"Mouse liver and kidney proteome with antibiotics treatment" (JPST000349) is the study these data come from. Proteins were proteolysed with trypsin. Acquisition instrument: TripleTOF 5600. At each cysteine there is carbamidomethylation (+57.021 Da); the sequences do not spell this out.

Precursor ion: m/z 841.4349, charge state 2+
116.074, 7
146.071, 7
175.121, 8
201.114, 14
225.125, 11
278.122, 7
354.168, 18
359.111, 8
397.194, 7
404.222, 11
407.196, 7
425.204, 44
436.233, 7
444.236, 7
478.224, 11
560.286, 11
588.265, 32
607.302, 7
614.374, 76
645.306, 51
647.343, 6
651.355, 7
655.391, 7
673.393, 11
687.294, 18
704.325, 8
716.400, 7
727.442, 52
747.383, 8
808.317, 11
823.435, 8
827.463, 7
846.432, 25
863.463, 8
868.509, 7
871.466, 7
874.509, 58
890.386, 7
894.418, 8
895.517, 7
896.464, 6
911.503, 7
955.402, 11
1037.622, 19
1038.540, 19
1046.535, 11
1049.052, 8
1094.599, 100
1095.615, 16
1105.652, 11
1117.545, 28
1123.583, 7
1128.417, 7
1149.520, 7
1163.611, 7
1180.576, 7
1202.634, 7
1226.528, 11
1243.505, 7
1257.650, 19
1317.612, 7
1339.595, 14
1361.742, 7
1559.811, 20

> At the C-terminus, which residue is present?
It is arginine (R).

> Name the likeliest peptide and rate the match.
(pyro)-QLEAYGYFLPIQTR
Confidence: 0.99

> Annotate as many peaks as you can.
y(1)+ at 175.121 | b(2)+ at 225.125 | b(3)+ at 354.168 | y(3)+ at 404.222 | b(4)-H2O+ at 407.196 | b(4)+ at 425.204 | b(5)+ at 588.265 | y(5)+ at 614.374 | y(6)+ at 727.442 | y(7)+ at 874.509 | b(8)+ at 955.402 | y(9)+ at 1094.599 | y(10)+ at 1257.650

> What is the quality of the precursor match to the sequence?
Calculated m/z: 841.4329; error: +2.4 ppm.

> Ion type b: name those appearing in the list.
b2, b3, b4, b5 and b8.

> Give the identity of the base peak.
That peak, m/z 1094.599, is y(9)+: the last 9 residues (GYFLPIQTR), charge 1+.